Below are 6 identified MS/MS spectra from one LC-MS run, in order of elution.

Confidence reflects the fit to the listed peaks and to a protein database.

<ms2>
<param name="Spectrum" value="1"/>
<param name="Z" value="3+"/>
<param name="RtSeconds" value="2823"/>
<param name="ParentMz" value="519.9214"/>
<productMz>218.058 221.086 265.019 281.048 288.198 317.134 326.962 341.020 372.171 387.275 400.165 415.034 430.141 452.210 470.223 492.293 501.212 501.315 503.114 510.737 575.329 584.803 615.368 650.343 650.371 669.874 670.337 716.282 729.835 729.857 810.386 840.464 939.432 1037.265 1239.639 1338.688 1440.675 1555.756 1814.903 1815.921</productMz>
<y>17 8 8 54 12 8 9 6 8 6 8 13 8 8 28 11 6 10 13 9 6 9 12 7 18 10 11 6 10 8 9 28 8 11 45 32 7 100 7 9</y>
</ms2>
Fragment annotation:
288.198 → y(2)+
470.223 → y(8)++
492.293 → y(4)+
575.329 → y(5)-H2O+
650.371 → y(6)+
729.835 → y(12)++
810.386 → y(7)+
939.432 → y(8)+
1440.675 → y(12)-H2O+
Interpretation: VNNYKEC(+57.02)GTGFLR [99%]

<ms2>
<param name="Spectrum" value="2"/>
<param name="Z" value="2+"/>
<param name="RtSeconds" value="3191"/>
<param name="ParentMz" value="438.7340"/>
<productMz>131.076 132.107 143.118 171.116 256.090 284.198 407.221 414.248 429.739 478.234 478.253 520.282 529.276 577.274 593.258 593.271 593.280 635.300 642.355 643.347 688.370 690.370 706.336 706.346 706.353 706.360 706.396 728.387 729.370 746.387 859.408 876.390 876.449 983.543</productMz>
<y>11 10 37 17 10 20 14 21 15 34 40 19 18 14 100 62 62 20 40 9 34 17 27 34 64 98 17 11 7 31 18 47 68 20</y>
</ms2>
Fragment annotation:
143.118 → a(2)+
284.198 → b(3)+
414.248 → y(4)-CH4SO+
478.253 → y(4)+
529.276 → y(5)-CH4SO+
593.271 → y(5)+
642.355 → y(6)-CH4SO+
706.353 → y(6)+
Interpretation: GLLDGM(+15.99)VR [90%]

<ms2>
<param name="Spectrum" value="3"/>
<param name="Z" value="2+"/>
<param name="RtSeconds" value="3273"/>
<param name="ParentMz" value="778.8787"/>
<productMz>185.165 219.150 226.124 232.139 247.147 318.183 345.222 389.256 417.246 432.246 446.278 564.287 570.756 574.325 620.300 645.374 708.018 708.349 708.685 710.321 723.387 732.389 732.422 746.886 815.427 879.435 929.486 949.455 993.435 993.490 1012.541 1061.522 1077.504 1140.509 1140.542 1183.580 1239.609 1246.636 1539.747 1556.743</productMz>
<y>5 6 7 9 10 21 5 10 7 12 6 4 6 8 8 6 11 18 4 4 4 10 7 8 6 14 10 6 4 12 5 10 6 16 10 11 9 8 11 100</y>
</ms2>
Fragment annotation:
219.150 → a(2)+
232.139 → y(2)+
247.147 → b(2)+
318.183 → b(3)+
345.222 → y(3)+
389.256 → a(4)+
417.246 → b(4)+
446.278 → y(4)+
564.287 → b(5)+
570.756 → y(10)++
574.325 → y(5)+
620.300 → y(11)++
645.374 → y(6)+
732.389 → y(7)+
746.886 → parent-CH4SO++
879.435 → y(8)+
993.490 → y(9)+
1140.509 → y(10)+
Interpretation: VFAVM(+15.99)NM(+15.99)SAQTLGR [99%]

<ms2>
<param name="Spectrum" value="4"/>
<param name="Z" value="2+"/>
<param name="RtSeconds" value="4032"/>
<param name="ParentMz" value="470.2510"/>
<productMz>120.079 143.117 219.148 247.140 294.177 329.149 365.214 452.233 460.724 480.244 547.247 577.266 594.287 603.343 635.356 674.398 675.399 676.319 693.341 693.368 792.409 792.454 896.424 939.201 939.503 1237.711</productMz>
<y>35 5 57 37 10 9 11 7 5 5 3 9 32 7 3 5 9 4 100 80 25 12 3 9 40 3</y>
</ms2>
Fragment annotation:
120.079 → F immonium
219.148 → a(2)+
247.140 → b(2)+
294.177 → y(2)+
365.214 → y(3)+
480.244 → y(4)+
577.266 → y(5)-NH3+
594.287 → y(5)+
676.319 → y(6)-NH3+
693.368 → y(6)+
792.409 → y(7)+
Interpretation: FVVNDAFK [99%]

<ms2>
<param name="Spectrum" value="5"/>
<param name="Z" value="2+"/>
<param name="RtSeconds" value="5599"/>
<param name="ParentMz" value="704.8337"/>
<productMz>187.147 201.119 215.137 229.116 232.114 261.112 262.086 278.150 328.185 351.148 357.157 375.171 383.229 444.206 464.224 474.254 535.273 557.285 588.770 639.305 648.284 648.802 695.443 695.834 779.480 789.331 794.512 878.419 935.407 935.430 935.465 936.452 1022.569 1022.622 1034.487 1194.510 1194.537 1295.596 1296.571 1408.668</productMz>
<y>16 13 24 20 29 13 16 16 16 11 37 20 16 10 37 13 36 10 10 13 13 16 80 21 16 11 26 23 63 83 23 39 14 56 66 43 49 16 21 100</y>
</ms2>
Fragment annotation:
187.147 → a(2)+
215.137 → b(2)+
229.116 → internal-DI
262.086 → internal-TC(+57.02)
278.150 → y(2)+
357.157 → b(3)-H2O+
375.171 → b(3)+
464.224 → y(3)+
535.273 → y(4)+
588.770 → y(10)-H2O++
648.284 → y(11)++
695.834 → parent-H2O++
878.419 → y(7)+
935.430 → y(8)+
1034.487 → y(9)+
1194.537 → y(10)+
1295.596 → y(11)+
1408.668 → parent+
Interpretation: ITC(+57.02)VGDDIAWMK [99%]

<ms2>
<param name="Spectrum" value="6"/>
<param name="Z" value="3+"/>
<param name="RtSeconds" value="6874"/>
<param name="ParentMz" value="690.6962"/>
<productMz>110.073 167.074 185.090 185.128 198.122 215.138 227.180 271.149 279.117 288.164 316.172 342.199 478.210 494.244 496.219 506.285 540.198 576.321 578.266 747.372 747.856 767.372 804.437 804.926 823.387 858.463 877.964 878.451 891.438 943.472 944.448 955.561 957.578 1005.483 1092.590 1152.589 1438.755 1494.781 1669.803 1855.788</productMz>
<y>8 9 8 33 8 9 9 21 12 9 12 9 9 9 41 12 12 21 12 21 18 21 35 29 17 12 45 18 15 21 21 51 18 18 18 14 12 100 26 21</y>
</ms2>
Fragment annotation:
110.073 → H immonium
185.128 → b(2)+
279.117 → internal-MF
316.172 → b(3)+
576.321 → b(5)+
804.437 → y(15)++
877.964 → y(16)++
943.472 → y(17)++
955.561 → y(9)+
1494.781 → y(14)+
Interpretation: ALMFLGTDEHPAADLIISR [90%]

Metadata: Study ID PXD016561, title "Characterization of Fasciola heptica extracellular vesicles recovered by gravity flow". Sample origin: Fasciola hepatica. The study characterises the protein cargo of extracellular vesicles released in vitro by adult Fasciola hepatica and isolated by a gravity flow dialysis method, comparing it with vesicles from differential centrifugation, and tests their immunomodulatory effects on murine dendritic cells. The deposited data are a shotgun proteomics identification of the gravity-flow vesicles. Sample conditions: material: extracellular vesicles from excretory-secretory products; time: adult stage, 5 h culture; extract: gravity flow dialysis isolation. Proteins were digested with trypsin.